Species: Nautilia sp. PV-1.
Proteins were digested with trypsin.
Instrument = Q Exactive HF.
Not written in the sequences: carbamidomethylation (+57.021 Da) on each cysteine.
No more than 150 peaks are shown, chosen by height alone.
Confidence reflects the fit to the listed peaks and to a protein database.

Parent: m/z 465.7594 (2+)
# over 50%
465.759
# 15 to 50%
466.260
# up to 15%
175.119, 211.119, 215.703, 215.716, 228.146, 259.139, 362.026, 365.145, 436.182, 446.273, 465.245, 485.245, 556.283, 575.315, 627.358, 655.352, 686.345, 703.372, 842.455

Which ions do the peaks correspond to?
y1 +R = 175.12; y4 +AVT = 446.27; y5 +E = 575.32; y6 +Q = 703.37; b2 +AR = 228.15; b4 +QE = 485.25; b5 +A = 556.28; b6 +V = 655.35; y2-NH3 = 259.14; y6-NH3 = 686.35; y7-NH3 = 842.46; b2-NH3 = 211.12; a6 = 627.36; p++ = 465.76; p++ isotope = 466.26

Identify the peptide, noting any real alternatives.
  ARQEAVTR (99%)

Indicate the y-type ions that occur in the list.
y1, y4, y5 and y6.

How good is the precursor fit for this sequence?
The error is 0.0 ppm relative to the theoretical m/z of 465.7594.

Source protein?
ATP synthase gamma chain (atpG, B9L7Y6, Nautilia profundicola), residues 271 to 278.

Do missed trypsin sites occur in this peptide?
It contains 1, located after R2.